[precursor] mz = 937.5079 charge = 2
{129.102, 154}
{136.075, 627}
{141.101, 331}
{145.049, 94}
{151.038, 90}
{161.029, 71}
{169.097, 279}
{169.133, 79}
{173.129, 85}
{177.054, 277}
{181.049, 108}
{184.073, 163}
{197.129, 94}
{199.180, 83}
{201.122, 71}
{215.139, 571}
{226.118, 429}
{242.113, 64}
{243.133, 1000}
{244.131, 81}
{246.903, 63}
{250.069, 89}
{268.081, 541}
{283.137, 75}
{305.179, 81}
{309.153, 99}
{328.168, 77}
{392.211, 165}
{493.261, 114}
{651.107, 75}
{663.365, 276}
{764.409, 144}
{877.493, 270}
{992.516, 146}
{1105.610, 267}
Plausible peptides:
- IEVPAGTTLDLTGLTSGTK [99%]
Mods: none; Molecular formula: C81H140N20O30; Intensity explained: 61%; Bonds covered: 9 of 18; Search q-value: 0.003; Measured neutral mass: 1873.001 Da; Cleavage: one end was not made by the enzyme; Stretches of unproven order: I1-E2, V3-T8, G13-L14, G17-K19
Identified fragments: 129.102 -> y1-H2O, 141.101 -> PA-CO internal, 169.097 -> PA internal, 169.133 -> VP-CO internal, 197.129 -> VP internal, 215.139 -> a2, 226.118 -> PAG internal, 243.133 -> b2, 305.179 -> y3, 392.211 -> y4, 493.261 -> y5, 663.365 -> y7, 764.409 -> y8, 877.493 -> y9, 992.516 -> y10, 1105.610 -> y11

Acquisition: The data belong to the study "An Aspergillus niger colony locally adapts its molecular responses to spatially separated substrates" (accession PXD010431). The biological source of the sample is Aspergillus niger. Sample details: extract: tryptic peptides. The sample was digested using trypsin. Acquired on Q Exactive.